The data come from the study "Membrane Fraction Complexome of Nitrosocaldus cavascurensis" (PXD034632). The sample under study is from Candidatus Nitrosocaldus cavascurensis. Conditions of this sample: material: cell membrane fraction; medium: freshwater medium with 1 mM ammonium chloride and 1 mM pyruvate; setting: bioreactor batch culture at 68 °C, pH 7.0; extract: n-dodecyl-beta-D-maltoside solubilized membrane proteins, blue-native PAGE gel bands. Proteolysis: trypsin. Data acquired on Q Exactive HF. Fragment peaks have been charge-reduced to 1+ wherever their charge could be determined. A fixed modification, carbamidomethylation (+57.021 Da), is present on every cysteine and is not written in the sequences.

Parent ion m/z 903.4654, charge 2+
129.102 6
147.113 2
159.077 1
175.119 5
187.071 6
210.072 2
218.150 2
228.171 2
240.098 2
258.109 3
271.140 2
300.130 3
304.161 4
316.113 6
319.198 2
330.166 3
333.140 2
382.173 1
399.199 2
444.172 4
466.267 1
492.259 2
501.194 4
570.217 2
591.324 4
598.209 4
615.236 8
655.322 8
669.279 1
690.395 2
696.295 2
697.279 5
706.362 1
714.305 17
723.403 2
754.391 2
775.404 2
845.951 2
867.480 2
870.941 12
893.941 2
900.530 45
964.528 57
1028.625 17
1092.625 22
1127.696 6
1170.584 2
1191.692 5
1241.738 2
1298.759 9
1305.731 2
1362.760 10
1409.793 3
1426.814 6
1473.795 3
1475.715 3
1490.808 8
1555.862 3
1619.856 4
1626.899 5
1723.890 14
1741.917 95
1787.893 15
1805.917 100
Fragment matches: y1 +R 175.119 | y4 +AM(ox)V 492.259 | y5 +Y 655.322 | y6 +V 754.391 | y7 +L 867.480 | y8 +P 964.528 | y9 +K 1092.625 | y10 +V 1191.692 | y11 +N 1305.731 | y12 +G 1362.760 | y13 +Q 1490.808 | y14 +E 1619.856 | y15^2+ +A 845.951 | b2 +DA 187.071 | b3 +E 316.113 | b4 +Q 444.172 | b5 +G 501.194 | b6 +N 615.236 | b7 +V 714.305 | y5-CH4SO 591.324 | y6-CH4SO 690.395 | y8-CH4SO 900.530 | y9-CH4SO 1028.625 | y10-CH4SO 1127.696 | y11-CH4SO 1241.738 | y12-CH4SO 1298.759 | y13-CH4SO 1426.814 | y13-NH3 1473.795 | y14-CH4SO 1555.862 | y15-CH4SO 1626.899 | b6-NH3 598.209 | b7-H2O 696.295 | b7-NH3 697.279 | a2 159.077 | p 1805.917 | internal GNV 271.140 | internal QGN 300.130 | internal QGNV 399.199
Sequence: DAEQGNVKPLVYAM(ox)VR [0.99]
Modified residues: oxidation on M14; Formula: C78H128N22O25S; Mass error: +1.2 ppm; Bond coverage: 13 of 15; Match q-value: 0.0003; From protein: Fe-S oxidoreductase (NCAV_1498, A0A2K5ASS7); Protein positions: 185-200; Residues the ladder does not order: A13-V15